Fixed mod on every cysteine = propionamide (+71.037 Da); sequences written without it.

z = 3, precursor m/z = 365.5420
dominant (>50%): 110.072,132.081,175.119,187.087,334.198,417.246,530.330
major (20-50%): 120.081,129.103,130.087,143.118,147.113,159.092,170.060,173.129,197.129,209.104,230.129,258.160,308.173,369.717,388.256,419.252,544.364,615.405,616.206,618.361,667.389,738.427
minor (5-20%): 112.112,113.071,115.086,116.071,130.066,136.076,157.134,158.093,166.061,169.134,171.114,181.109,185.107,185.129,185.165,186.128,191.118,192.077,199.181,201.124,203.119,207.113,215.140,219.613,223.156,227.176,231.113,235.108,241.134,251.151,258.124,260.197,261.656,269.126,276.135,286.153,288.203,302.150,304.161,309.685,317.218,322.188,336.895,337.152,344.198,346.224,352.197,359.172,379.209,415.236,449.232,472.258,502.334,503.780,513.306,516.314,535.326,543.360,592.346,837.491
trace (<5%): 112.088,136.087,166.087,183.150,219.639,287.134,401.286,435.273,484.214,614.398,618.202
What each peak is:
ion	m/z
y_1	175.119
y_2	304.161
y_3	417.246
y_4	530.330
y_5	667.389
y_5^2	334.198
y_6	738.427
y_6^2	369.717
y_7	837.491
y_7^2	419.252
b_2	258.124
y_1-NH3	158.093
y_2-H2O	286.153
y_2-NH3	287.134
y_4-NH3	513.306
y_8-NH3^2	503.780
a_2	230.129
int(VAH)	308.173
int(AHL)	322.188
int(AHLL)	435.273
H immonium	110.072
R-NH3 immonium	112.088
W immonium	159.092
Best candidate: AWVAHLLER (99%)
Modifications: none; Theoretical neutral mass: 1093.6033 Da; Precursor error: +0.8 ppm; Intensity explained: 40%; Precursor neutral mass: 1093.604 Da

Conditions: The protein sample was treated with trypsin for digestion. MS instrument: Q Exactive.